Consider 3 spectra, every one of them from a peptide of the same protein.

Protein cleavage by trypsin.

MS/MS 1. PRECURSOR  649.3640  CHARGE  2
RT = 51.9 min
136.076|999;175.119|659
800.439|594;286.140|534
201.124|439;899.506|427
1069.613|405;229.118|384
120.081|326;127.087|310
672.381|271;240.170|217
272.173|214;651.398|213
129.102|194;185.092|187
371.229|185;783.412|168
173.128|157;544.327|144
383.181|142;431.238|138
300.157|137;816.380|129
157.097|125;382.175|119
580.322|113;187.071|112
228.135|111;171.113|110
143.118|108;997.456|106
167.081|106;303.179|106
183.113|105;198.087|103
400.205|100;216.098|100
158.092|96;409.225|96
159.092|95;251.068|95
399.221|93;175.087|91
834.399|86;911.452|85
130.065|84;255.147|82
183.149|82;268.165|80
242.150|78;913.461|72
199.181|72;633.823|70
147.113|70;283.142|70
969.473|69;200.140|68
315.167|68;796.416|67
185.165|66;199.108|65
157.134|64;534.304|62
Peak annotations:
175.12 y1
303.18 y2
431.24 y3
544.33 y4
672.38 y5
800.44 y6
899.51 y7
1069.61 y9
229.12 b2
286.14 b3
399.22 b4
158.09 y1-NH3
783.41 y6-NH3
201.12 a2
371.23 a4
143.12 internal GL-CO
171.11 internal GL
187.07 internal EG
200.14 internal VQ-CO
228.14 internal VQ
242.15 internal QL
300.16 internal EGL
Best candidate: VEGLVQQLQQR (99%)

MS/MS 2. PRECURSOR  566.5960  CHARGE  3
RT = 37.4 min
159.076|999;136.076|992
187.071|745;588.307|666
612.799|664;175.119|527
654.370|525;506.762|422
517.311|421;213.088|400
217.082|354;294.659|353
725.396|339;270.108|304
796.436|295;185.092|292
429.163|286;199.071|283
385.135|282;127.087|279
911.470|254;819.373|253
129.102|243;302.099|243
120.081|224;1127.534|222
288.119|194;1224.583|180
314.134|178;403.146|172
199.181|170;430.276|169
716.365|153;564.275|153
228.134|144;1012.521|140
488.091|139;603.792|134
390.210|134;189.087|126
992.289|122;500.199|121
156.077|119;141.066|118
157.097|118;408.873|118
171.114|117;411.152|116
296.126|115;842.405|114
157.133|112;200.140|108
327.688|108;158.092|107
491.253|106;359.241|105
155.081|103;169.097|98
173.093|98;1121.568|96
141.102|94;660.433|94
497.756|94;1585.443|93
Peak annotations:
175.12 y1
359.24 y3
430.28 y4
517.31 y5
654.37 y6
327.69 y6++
725.40 y7
796.44 y8
911.47 y9
1012.52 y10
506.76 y10++
1127.53 y11
564.28 y11++
1224.58 y12
612.80 y12++
187.07 b2
302.10 b3
403.15 b4
158.09 y1-NH3
390.21 y8-NH3++
497.76 y10-H2O++
603.79 y12-H2O++
385.14 b4-H2O
159.08 a2
141.10 internal AP-CO
155.08 internal TA-H2O
169.10 internal AP
173.09 internal TA
185.09 internal PD-CO
189.09 internal DT-CO
199.07 internal DT-H2O
213.09 internal PD
217.08 internal DT
270.11 internal ADT-H2O
288.12 internal ADT
296.13 internal PDT-H2O
314.13 internal PDT
429.16 internal PDTD
500.20 internal PDTDA
Best candidate: DADTAPDTDAAHSALAR (99%)

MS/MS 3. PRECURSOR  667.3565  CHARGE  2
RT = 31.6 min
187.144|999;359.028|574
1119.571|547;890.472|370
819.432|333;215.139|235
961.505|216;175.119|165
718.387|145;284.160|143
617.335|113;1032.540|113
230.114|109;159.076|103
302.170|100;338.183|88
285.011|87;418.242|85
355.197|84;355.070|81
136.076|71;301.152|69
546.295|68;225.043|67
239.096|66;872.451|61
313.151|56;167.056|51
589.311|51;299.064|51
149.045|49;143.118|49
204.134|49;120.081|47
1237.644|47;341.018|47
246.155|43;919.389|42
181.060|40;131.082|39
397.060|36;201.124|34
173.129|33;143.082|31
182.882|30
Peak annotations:
175.12 y1
246.16 y2
418.24 y4
546.30 y5
617.34 y6
718.39 y7
819.43 y8
890.47 y9
961.51 y10
1032.54 y11
1119.57 y12
215.14 b2
302.17 b3
872.45 y9-H2O
284.16 b3-H2O
355.20 b4-H2O
187.14 a2
131.08 internal SA-CO
143.08 internal AA
159.08 internal SA
173.13 internal IS-CO
201.12 internal IS
230.11 internal SAA
301.15 internal TAQ
Best candidate: TISAAATTAQATAR (99%)

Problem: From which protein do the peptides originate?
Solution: Uncharacterized protein (PTSG_10392, F2UR63, Salpingoeca rosetta).